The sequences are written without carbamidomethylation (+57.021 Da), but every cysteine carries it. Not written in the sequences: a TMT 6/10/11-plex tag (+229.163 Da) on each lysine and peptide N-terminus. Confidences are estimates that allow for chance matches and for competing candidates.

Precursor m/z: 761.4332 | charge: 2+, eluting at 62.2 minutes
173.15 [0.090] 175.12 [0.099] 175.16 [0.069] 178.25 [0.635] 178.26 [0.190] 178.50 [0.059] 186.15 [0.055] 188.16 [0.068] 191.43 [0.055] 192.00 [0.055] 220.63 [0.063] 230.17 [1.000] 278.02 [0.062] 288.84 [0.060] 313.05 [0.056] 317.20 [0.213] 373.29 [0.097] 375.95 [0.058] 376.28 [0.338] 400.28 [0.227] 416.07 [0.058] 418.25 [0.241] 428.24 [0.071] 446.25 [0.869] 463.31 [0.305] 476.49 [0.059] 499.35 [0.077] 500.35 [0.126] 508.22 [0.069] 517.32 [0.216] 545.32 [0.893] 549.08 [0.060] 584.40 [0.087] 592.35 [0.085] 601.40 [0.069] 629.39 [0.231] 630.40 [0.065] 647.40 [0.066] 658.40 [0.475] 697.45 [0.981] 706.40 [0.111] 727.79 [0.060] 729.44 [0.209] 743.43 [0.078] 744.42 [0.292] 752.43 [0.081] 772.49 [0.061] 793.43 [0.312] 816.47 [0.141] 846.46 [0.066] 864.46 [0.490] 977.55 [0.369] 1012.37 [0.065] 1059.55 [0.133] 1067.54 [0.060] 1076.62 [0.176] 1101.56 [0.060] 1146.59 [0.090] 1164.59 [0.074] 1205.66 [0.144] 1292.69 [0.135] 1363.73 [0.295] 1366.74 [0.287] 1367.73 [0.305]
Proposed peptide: SEVIASNESK (confident, 99%)
PTMs: only the fixed ones | Elemental formula: C59[13C]8H114N14[15N]2O23 | Mass error: +4.4 ppm | Backbone bonds with an ion: 9 of 9 | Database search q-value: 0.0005 | Organism: Desulfitobacterium hafniense | Peptide ends: one end was not made by the enzyme
Ion assignments: cleaved tag = 230.17; b1 = 317.20; y1 = 376.28; a2 = 418.25; b2-H2O = 428.24; b2 = 446.25; y2 = 463.31; a3 = 517.32; b3 = 545.32; y3 = 592.35; a4 = 630.40; b4 = 658.40; y4 = 706.40; b5 = 729.44; prec-H2O²⁺ = 752.43; y5 = 793.43; b6 = 816.47; y6-H2O = 846.46; y6 = 864.46; y7 = 977.55; b8 = 1059.55; y8 = 1076.62; b9 = 1146.59; y9 = 1205.66

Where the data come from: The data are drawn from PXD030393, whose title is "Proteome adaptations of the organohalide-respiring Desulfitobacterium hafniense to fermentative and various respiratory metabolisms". Sample organism: Desulfitobacterium hafniense DCB-2. Recorded for this sample: strain: DCB-2; material: cells; extract: OFF-Gel peptide fraction; fraction: 01. Cleavage enzyme: trypsin. Fragmentation: HCD; instrument: Orbitrap Fusion Lumos.